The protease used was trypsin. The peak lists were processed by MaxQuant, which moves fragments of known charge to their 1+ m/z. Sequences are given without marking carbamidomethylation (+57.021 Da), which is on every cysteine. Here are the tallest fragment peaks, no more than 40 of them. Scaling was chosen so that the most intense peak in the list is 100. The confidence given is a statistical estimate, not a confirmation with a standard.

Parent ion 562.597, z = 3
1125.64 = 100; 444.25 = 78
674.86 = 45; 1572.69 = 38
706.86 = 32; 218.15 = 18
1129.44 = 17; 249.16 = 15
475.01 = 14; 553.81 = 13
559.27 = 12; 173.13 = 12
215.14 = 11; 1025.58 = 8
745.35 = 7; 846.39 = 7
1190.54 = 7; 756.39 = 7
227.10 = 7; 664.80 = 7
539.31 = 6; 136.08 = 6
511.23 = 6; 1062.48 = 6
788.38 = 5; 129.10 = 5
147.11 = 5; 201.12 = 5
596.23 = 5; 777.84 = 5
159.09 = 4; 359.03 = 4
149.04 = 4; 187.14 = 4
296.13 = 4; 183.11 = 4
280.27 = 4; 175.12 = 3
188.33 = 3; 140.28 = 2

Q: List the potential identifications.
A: LSASHQSETWDPEAK - firm

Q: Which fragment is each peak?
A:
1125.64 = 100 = unassigned; 444.25 = 78 = y_4
674.86 = 45 = unassigned; 1572.69 = 38 = y_14
706.86 = 32 = unassigned; 218.15 = 18 = y_2
1129.44 = 17 = unassigned; 249.16 = 15 = unassigned
475.01 = 14 = unassigned; 553.81 = 13 = unassigned
559.27 = 12 = y_5; 173.13 = 12 = a_2
215.14 = 11 = unassigned; 1025.58 = 8 = unassigned
745.35 = 7 = y_6; 846.39 = 7 = y_7
1190.54 = 7 = y_10; 756.39 = 7 = unassigned
227.10 = 7 = unassigned; 664.80 = 7 = unassigned
539.31 = 6 = unassigned; 136.08 = 6 = unassigned
511.23 = 6 = unassigned; 1062.48 = 6 = y_9
788.38 = 5 = unassigned; 129.10 = 5 = y_1-H2O
147.11 = 5 = y_1; 201.12 = 5 = b_2
596.23 = 5 = unassigned; 777.84 = 5 = unassigned
159.09 = 4 = imm(W); 359.03 = 4 = unassigned
149.04 = 4 = unassigned; 187.14 = 4 = unassigned
296.13 = 4 = int ASH; 183.11 = 4 = b_2-H2O
280.27 = 4 = unassigned; 175.12 = 3 = unassigned
188.33 = 3 = unassigned; 140.28 = 2 = unassigned

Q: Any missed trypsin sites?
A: None were missed.

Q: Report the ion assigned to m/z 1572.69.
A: m/z 1572.69: y_14, the last 14 residues (SASHQSETWDPEAK), charge 1+.